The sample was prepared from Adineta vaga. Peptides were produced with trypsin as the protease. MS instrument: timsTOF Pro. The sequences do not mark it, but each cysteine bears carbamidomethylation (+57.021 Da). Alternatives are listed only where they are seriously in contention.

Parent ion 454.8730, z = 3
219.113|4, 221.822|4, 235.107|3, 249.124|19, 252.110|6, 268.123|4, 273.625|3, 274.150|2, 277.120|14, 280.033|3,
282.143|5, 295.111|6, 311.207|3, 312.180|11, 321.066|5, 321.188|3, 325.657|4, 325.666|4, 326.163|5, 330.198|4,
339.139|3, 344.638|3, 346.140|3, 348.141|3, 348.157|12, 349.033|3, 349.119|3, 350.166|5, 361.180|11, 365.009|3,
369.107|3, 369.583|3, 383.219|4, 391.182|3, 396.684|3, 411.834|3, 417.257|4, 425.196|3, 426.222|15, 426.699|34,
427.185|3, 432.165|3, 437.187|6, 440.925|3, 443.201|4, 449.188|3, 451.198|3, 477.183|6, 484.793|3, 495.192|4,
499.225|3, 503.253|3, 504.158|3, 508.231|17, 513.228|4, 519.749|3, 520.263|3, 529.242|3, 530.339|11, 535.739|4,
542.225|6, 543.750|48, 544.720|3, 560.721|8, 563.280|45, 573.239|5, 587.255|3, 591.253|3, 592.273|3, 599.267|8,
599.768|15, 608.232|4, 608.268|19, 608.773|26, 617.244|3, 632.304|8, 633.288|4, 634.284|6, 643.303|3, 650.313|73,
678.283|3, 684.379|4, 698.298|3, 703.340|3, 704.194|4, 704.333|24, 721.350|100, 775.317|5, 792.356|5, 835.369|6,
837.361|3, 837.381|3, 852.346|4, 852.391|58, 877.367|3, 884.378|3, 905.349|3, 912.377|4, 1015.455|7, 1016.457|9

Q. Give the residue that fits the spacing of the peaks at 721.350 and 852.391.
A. Delta = 131.041; match: methionine (M) (residue mass 131.040).

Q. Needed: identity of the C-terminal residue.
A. The residue is arginine (R).

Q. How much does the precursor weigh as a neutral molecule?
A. The neutral mass is 1361.597 Da, from (m/z − 1.00728) × 3.

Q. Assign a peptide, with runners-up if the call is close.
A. FEAYMASHNHR
Confidence: 99%
Other contenders: none in contention

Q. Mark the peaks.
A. y2 at 312.18 | y3 at 426.22 | y4 at 563.28 | y4^2 at 282.14 | y5 at 650.31 | y5^2 at 325.66 | y6 at 721.35 | y6^2 at 361.18 | y7 at 852.39 | y7^2 at 426.70 | y8 at 1015.46 | y8^2 at 508.23 | y9^2 at 543.75 | y10^2 at 608.27 | b2 at 277.12 | b3 at 348.16 | y5-H2O at 632.30 | y5-NH3 at 633.29 | y6-H2O at 703.34 | y7-NH3 at 835.37 | y8-H2O^2 at 499.23 | y10-H2O^2 at 599.27 | a2 at 249.12 | AY internal at 235.11 | HN internal at 252.11 | YM internal at 295.11 | SHN internal at 339.14 | AYMA internal at 437.19 | EAYM internal at 495.19 | y10^2 M+1 at 608.77 | y8 M+1 at 1016.46

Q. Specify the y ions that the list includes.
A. y2, y3, y4, y5, y6, y7, y8, y9 and y10.